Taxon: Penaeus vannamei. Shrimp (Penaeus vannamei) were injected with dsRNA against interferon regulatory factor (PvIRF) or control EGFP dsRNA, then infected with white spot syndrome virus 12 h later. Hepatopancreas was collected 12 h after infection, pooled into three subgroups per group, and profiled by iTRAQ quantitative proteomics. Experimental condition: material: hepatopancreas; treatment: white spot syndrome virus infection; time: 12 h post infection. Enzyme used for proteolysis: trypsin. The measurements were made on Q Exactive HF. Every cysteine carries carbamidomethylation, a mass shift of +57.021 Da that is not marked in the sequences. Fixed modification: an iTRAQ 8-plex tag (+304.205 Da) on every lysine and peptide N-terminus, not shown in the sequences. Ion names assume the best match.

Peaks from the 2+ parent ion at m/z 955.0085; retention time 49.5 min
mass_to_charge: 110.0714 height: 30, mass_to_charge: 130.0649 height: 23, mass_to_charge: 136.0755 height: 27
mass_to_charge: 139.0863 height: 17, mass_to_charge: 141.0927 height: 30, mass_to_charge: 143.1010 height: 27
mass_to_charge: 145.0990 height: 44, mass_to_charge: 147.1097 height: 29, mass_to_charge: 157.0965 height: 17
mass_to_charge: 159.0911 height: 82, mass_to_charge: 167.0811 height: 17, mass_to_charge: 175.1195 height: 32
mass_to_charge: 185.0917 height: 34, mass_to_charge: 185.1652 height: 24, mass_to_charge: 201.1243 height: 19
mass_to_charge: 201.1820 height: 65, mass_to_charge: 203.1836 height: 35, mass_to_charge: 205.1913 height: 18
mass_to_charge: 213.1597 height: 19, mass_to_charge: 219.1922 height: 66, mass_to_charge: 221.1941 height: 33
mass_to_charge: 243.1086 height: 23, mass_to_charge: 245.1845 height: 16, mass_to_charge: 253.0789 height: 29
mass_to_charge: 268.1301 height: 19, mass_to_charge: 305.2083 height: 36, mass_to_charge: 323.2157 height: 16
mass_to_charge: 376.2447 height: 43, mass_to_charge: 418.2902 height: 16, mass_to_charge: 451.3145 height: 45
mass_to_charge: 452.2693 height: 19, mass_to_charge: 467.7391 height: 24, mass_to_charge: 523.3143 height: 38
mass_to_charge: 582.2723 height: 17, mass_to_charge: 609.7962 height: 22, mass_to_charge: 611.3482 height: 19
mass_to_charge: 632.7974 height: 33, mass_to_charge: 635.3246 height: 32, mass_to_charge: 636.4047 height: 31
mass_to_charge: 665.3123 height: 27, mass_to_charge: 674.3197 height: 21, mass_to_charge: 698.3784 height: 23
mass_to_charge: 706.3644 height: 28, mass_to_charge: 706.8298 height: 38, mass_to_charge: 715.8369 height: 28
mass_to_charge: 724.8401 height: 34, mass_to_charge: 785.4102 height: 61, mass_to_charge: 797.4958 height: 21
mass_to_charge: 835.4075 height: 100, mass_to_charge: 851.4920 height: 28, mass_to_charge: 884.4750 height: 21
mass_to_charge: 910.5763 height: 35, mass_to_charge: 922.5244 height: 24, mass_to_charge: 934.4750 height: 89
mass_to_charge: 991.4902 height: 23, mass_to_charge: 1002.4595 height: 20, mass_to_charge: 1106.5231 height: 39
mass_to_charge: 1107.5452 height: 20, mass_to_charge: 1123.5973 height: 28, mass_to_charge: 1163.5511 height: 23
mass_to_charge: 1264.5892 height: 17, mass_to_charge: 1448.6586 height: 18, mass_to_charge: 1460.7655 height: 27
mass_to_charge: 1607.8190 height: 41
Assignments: y2 +LL (245.1845), b3 +SQD (635.3246), b4 +A (706.3644), b5 +E (835.4075), b6 +V (934.4750), b7 +G (991.4902), b8 +D (1106.5231), b9 +G (1163.5511), b10 +T (1264.5892)
Peptide: SQDAEVGDGTTTVVLL (secure, 99%)
Formula: C74[13C]7H137N20[15N]O31; Theoretical neutral mass: 1907.9995 Da; Error: +1.6 ppm; Share of listed intensity explained: 18%; Bonds covered: 9 of 15; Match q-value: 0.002; Protein match: T-complex protein 1 subunit eta (C7M84_008761, A0A3R7QAG0); Position in protein: 32-47; Taxon: Penaeus vannamei; Measured neutral mass: 1908.002 Da; Termini: one end was not made by the enzyme